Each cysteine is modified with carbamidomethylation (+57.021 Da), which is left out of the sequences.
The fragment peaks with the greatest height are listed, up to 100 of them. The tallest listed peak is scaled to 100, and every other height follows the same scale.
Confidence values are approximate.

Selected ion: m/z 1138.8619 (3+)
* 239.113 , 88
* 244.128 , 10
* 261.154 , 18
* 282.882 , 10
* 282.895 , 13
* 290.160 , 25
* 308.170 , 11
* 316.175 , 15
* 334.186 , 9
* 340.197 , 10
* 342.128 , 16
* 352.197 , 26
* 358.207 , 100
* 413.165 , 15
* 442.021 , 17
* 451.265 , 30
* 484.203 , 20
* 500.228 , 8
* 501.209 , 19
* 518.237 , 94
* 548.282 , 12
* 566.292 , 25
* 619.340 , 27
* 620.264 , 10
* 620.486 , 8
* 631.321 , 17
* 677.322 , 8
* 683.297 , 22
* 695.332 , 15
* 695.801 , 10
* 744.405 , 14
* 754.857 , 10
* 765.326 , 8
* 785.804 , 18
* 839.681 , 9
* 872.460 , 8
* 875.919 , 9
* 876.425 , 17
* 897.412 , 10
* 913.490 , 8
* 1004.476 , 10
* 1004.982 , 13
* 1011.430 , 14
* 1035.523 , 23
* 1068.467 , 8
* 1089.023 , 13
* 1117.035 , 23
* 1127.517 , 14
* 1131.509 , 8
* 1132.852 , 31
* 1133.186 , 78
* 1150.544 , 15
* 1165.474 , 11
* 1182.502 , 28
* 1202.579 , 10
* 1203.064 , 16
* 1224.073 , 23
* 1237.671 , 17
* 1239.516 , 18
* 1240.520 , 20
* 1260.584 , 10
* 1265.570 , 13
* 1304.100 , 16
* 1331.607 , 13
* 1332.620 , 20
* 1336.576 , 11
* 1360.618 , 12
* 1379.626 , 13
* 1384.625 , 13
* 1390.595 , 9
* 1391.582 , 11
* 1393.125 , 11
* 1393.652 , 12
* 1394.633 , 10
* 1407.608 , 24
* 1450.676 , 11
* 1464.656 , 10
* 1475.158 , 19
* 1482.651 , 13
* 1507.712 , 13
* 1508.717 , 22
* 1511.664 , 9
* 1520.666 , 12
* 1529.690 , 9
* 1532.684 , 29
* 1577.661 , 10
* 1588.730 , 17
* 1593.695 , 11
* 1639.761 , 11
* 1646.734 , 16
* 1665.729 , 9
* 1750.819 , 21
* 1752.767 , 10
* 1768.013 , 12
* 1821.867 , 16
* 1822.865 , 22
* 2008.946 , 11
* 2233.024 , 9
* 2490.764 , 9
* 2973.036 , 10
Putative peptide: HTIVDENSN(deam)GNGPAWASGVNKDDYQLICPNK, probable
PTMs: deamidation on N9 | Molecular formula: C145H220N42O52S | Calculated mass: 3413.5582 Da | Precursor error: +1.6 ppm | Intensity explained: 62% | Bond coverage: 23 of 30 | Neutral mass: 3413.564 Da
Explained peaks: b2 239.113; y2-NH3 244.128; y2 261.154; b3-H2O 334.186; y3-H2O 340.197; b3 352.197; y3 358.207; b4 451.265; y4-H2O 500.228; y4-NH3 501.209; y4 518.237; b5-H2O 548.282; b5 566.292; b12++ 620.264; y5 631.321; b6-H2O 677.322; b6 695.332; b14-NH3++ 695.801; y6 744.405; y7 872.460; y15++ 875.919; y15++ isotope 876.425; y17++ 1004.476; y17++ isotope 1004.982; b9 1011.430; y8 1035.523; b10 1068.467; y20++ 1117.035; p-H2O+++ 1132.852; p-NH3+++ 1133.186; y9 1150.544; b11-NH3 1165.474; b11 1182.502; y22++ 1202.579; b12 1239.516; b12 isotope 1240.520; y10 1265.570; b13 1336.576; y25++ 1360.618; b14-NH3 1390.595; b14 1407.608; y27++ 1482.651; y12 1507.712; y12 isotope 1508.717; b28-NH3++ 1520.666; y29++ 1588.730; b15 1593.695; b16-H2O 1646.734; y15 1750.819; y16 1821.867; y16 isotope 1822.865

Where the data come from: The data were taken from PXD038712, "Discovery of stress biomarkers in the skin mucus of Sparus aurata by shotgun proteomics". Sample from Sparus aurata. Recorded for this sample: material: skin mucus; treatment: hypoxia. Proteins were subjected to digestion with trypsin. Run on Q Exactive.